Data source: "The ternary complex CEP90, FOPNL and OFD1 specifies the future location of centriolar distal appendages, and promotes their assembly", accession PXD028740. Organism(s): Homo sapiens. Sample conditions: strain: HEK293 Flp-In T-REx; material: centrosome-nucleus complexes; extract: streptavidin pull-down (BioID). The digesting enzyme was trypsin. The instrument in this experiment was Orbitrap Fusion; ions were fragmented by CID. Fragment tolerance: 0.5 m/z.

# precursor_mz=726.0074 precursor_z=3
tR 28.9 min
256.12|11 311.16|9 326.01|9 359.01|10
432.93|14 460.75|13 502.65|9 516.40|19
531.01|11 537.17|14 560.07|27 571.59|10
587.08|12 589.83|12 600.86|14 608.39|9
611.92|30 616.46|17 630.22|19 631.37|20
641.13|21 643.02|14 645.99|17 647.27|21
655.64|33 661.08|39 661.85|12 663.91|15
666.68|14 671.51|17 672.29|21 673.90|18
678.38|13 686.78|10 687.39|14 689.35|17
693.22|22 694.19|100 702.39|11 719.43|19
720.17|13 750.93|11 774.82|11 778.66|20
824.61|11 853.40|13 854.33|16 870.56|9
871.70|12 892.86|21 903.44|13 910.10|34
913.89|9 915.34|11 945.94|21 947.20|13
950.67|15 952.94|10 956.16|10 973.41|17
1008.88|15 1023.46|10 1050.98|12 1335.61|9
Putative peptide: SAASSR(+28.03)GGGGGGRGGGGWGSWGGGR
ID confidence: 15%
Not ruled out: SAASSRGGGGGGR(+28.03)GGGGWGSWGGGR 5%
The peaks do not settle the modification site.
Assignments under the best match: 702.39: b(8), 600.86: b(15)++, 750.93: b(18)++ +GGW, 630.22: b(22)+++, 720.17: precursor-H2O+++